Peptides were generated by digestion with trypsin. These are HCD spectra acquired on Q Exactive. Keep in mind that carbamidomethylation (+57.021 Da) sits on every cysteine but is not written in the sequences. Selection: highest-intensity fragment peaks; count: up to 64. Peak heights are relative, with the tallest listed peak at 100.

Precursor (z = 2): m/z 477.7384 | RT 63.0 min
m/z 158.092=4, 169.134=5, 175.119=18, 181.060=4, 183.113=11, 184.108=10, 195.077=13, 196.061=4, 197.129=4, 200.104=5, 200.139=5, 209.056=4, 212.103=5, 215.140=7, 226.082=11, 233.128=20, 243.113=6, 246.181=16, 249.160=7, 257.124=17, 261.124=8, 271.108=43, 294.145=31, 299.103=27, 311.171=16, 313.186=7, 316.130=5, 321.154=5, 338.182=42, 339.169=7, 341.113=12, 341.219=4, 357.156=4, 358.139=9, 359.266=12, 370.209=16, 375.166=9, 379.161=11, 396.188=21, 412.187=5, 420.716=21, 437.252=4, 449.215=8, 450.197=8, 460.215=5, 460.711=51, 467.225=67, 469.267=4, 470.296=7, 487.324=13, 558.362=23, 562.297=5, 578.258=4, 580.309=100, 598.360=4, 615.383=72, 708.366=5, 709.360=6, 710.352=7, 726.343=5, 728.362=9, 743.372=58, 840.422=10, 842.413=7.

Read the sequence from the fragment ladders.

The precursor ion (m/z 477.7384, charge 2+) has a neutral mass of 953.462 Da.

y ladder, starting at 19.018 for water plus a proton, read from the C-terminus:
y1 175.119: +156.101 = R
y2 338.182: +163.063 = Y
y3 467.225: +129.043 = E
y4 580.309: +113.084 = L/I
y5 743.372: +163.063 = Y
y6 840.422: +97.050 = P
What is left from the last y ion to MH+: 114.05 = N

b ladder (N-terminus first), start = proton (1.007):
b2 212.103: +211.096 = a gap that may be N + P (this step gives no order)
b3 375.166: +163.063 = Y

The spectrum matches NPYLEYR, whose calculated mass is 953.461 Da. The steps do not tell L from I, so the letters chosen there are not shown by the ladders.

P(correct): 0.99
Ion assignments: [(158.092, "y1-NH3"), (175.119, "y1"), (184.108, "a2"), (195.077, "b2-NH3"), (212.103, "b2"), (233.128, "internal PY-CO"), (261.124, "internal PY"), (321.154, "y2-NH3"), (338.182, "y2"), (357.156, "b3-H2O"), (358.139, "b3-NH3"), (375.166, "b3"), (420.716, "y6++"), (449.215, "y3-H2O"), (450.197, "y3-NH3"), (467.225, "y3"), (562.297, "y4-H2O"), (580.309, "y4"), (726.343, "y5-NH3"), (743.372, "y5"), (840.422, "y6")]